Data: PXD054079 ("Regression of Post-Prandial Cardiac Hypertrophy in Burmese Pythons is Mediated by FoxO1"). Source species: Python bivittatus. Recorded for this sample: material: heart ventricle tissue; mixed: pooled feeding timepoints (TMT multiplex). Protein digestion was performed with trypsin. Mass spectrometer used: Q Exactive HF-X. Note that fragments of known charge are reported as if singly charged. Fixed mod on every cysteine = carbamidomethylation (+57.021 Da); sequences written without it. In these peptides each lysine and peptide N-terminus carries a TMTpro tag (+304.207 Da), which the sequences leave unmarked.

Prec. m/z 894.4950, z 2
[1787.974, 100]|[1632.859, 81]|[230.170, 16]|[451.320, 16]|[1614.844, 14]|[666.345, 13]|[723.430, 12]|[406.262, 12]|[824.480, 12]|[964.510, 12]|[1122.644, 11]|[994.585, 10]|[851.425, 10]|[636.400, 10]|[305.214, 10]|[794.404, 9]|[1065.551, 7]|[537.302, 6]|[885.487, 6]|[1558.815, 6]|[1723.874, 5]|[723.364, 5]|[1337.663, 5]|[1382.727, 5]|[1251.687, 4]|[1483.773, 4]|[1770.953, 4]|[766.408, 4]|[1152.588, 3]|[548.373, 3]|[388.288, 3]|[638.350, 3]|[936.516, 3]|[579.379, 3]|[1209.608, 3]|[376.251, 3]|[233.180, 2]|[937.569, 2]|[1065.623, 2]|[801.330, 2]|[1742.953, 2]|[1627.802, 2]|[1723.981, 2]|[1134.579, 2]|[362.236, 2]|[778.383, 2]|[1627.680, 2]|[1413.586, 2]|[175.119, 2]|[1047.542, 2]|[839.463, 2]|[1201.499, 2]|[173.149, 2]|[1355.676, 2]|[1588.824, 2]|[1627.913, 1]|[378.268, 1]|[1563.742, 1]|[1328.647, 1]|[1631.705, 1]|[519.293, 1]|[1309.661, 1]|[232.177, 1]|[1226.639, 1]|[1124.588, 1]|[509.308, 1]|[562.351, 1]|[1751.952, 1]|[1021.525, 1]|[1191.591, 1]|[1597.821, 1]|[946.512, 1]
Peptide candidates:
1. TMEGAGLTSGQK [0.99]
Modified residues: only the fixed ones; Precursor error: +0.6 ppm; Matched intensity: 63%; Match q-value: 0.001; Protein's organism: Python bivittatus; Order taken from the database: none
Interpreted peaks:
305.214,intact tag
378.268,a1
406.262,b1
451.320,y1
509.308,a2
519.293,b2-H2O
537.302,b2
562.351,y2-NH3
579.379,y2
636.400,y3
638.350,a3
666.345,b3
723.364,b4
723.430,y4
766.408,a5
794.404,b5
824.480,y5
851.425,b6
885.487,precursor-H2O²⁺
936.516,a7
937.569,y6
964.510,b7
994.585,y7
1047.542,b8-H2O
1065.551,b8
1065.623,y8
1122.644,y9
1124.588,a9
1134.579,b9-H2O
1152.588,b9
1191.591,b10-H2O
1209.608,b10
1251.687,y10
1337.663,b11
1382.727,y11
1787.974,precursor